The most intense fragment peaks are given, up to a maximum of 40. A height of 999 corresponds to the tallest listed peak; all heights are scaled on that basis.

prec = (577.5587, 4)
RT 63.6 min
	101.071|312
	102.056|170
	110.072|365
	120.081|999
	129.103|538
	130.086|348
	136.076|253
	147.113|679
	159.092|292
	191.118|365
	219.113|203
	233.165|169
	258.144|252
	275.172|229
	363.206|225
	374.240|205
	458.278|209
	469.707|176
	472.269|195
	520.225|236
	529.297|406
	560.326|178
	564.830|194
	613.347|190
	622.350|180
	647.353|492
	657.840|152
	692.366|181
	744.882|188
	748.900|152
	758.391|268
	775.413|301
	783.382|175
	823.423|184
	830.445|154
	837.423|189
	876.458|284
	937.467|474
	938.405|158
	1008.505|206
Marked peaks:
- 147.113: y1
- 275.172: y2
- 374.240: y3
- 560.326: y4
- 647.353: y5
- 775.413: y6
- 876.458: y7
- 830.445: b7
- 472.269: b8++
- 529.297: b10++
- 622.350: b12++
- 129.103: y1-H2O
- 130.086: y1-NH3
- 258.144: y2-NH3
- 758.391: y6-NH3
- 613.347: b12-H2O++
- 1008.505: b19-NH3++
- 101.071: Imm-Q
- 102.056: Imm-E
- 120.081: Imm-F
- 159.092: Imm-W
Sequence: ARKPTEFIGGVSSTTQSWVQK, probability 99%
Mods: none
Formula: C102H163N29O32
Matched intensity: 62%
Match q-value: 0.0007
Protein match: Band 4.1-like protein 3 (Epb41l3, Q9WV92)
Protein positions: 644-664
Protein's organism: Mus musculus
Neutral mass: 2306.206 Da
Order taken from the database: A1-F7, V11-S12, S13-T14

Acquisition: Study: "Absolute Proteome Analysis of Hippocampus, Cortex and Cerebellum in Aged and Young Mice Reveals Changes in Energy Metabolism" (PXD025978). The sample was taken from Mus musculus. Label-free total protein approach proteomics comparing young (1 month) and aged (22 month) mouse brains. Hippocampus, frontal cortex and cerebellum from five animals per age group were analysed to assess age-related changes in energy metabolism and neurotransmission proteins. For digestion, trypsin was used. The spectra come from Q Exactive HF, and fragmentation was by HCD.